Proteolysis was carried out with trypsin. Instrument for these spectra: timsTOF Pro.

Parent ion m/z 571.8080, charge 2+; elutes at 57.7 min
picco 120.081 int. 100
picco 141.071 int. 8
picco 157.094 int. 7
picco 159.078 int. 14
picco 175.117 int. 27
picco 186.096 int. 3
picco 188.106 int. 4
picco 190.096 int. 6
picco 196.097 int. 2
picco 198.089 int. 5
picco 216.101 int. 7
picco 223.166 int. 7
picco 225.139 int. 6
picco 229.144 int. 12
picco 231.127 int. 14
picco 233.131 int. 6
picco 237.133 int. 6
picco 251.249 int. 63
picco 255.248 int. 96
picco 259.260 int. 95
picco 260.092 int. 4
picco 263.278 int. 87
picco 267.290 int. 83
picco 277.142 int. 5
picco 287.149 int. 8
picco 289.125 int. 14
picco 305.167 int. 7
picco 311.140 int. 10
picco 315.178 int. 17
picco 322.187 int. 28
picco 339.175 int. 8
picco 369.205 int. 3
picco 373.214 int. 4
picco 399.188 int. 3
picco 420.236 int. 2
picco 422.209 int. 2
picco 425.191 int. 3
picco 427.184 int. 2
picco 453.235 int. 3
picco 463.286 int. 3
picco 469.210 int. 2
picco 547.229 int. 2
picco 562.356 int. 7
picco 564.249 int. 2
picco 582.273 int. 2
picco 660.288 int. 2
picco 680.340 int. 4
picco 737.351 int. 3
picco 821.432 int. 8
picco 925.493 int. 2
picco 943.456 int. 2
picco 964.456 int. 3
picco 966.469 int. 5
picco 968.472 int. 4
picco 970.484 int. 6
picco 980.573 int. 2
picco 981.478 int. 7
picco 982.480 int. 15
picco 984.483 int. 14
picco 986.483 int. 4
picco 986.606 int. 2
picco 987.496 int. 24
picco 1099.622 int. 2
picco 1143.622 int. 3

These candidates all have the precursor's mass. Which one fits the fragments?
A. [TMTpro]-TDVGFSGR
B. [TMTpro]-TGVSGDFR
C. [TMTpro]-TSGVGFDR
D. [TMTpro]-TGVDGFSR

Final answer: B, [TMTpro]-TGVSGDFR.

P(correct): 0.98
Peak identities: 120.081 immonium F; 175.117 y1; 322.187 y2; 463.286 b2; 562.356 b3; 564.249 y5-NH3; 680.340 y6; 737.351 y7; 821.432 b6